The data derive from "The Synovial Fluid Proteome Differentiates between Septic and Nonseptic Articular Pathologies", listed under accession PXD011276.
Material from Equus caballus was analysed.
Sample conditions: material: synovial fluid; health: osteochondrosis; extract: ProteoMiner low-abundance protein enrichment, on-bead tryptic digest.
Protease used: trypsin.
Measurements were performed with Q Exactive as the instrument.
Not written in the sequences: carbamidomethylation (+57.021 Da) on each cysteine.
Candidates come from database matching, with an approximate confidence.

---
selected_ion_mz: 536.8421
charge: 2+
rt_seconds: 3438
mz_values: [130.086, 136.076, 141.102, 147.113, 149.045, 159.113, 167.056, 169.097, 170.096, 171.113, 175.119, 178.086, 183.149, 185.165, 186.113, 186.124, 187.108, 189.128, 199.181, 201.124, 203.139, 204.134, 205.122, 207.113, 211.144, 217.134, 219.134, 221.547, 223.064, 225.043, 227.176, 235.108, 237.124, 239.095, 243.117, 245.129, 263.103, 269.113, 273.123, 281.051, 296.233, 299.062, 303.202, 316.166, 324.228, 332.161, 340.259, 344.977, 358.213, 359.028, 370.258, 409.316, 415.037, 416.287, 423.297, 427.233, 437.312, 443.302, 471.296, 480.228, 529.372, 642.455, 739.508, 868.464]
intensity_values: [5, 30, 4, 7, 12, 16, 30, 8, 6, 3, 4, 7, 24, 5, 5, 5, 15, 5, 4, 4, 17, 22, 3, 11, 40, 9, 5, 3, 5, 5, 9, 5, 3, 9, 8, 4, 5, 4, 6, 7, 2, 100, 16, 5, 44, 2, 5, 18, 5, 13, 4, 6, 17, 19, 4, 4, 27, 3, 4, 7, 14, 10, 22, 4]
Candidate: VSFPLILVGK (firm, 99%)
Modifications: none; Cleavages seen: 8 of 9; Source protein: Apolipoprotein B (APOB, A0A3Q2HRX3); Organism: Equus caballus
Identified fragments: internal-PLI at 324.228, internal-PLIL at 437.312, y7 at 739.508, y2 at 204.134, y4 at 416.287, y3 at 303.202, a2 at 159.113, b2 at 187.108, y5 at 529.372, y6 at 642.455, b2-H2O at 169.097, y1 at 147.113, y2-H2O at 186.124, y1-NH3 at 130.086, internal-LIL at 340.259, b3-H2O at 316.166, internal-FPL at 358.213, internal-FPLI at 471.296, y7 2+ at 370.258, internal-SFP at 332.161